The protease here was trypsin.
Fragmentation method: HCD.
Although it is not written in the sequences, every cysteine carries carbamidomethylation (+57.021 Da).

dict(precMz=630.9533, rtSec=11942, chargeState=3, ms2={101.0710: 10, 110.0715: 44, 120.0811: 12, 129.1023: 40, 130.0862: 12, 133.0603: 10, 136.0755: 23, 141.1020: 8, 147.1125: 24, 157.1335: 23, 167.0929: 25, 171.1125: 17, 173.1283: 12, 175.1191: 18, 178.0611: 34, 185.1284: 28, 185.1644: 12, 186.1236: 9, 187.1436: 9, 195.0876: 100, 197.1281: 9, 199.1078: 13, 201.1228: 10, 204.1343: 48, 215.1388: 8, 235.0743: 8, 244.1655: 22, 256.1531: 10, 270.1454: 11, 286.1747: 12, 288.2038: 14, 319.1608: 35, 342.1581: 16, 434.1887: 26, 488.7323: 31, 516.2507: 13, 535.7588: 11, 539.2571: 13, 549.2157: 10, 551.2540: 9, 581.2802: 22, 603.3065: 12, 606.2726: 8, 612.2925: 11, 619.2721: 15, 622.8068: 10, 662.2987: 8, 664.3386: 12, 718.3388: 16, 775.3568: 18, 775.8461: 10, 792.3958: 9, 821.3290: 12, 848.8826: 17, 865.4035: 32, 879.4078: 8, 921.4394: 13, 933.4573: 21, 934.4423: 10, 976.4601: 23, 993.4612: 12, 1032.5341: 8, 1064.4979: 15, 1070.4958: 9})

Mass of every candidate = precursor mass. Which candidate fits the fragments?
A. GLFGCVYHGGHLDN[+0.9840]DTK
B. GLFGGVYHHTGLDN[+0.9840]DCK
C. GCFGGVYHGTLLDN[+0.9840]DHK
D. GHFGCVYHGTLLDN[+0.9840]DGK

D = GHFGCVYHGTLLDN[+0.9840]DGK.

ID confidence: secure
Ion assignments:
110.0715 → Imm-H
120.0811 → Imm-F
129.1023 → y1-H2O
130.0862 → y1-NH3
136.0755 → Imm-Y
147.1125 → y1
167.0929 → a2
186.1236 → y2-H2O
187.1436 → int. TL-CO
195.0876 → b2
197.1281 → int. TL-H2O
204.1343 → y2
215.1388 → int. TL
319.1608 → y3
342.1581 → b3
434.1887 → y4
535.7588 → y10²⁺
549.2157 → y5
606.2726 → b11-H2O²⁺
662.2987 → y6
775.3568 → y14²⁺
848.8826 → y15²⁺
933.4573 → y9